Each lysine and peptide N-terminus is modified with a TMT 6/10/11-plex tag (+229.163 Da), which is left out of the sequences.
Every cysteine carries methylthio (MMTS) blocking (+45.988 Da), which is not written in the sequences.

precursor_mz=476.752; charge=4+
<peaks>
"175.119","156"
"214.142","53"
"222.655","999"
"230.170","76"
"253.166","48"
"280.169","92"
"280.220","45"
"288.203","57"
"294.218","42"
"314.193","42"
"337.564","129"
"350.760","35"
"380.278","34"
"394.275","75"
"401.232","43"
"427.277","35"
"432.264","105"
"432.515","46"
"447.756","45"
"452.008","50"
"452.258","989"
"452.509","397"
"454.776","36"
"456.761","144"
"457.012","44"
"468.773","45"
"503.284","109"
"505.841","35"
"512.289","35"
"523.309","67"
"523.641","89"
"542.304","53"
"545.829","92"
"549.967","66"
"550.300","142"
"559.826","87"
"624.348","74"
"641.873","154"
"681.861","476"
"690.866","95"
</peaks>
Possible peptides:
#1 KLSCS[Phospho]LEDLRR (fairly confident)
Calculated monoisotopic mass: 1902.9826 Da | Matched intensity: 71% | From protein: Liprin-beta-2 (Ppfibp2, O35711) | Residues: 382-392 | Measured neutral mass: 1902.979 Da | Order not shown by the fragments: L6-E7, L9-R10
Peak assignments: y1 +R at 175.119 | y3^2+ +LR at 222.655 | y4^2+ +D at 280.169 | y6^2+ +LE at 401.232 | b1^2+ +K at 294.218 | b2^2+ +L at 350.760 | b3^2+ +S at 394.275 | b4^2+ +C at 468.773 | y2-17 at 314.193 | y3-17 at 427.277 | y3-17^2+ at 214.142 | y4-17 at 542.304 | b5-98^2+ at 503.284 | b6-98^2+ at 559.826 | b7-98^2+ at 624.348 | b8-98^2+ at 681.861 | precursor-98^4+ at 452.258 | tag ion at 230.170 | precursor-98^4+ isotope at 452.509

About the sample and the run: Derived from Mus musculus. The sample: strain: C57BL/6J; material: quadriceps muscle; extract: TiO2 phosphopeptide enrichment (acetyl-lysine flow-through); sex: female; mixed groups: young, aged, aged + Corylin, pooled reference. The protein sample was treated with trypsin for digestion. Which instrument? Orbitrap Fusion Lumos.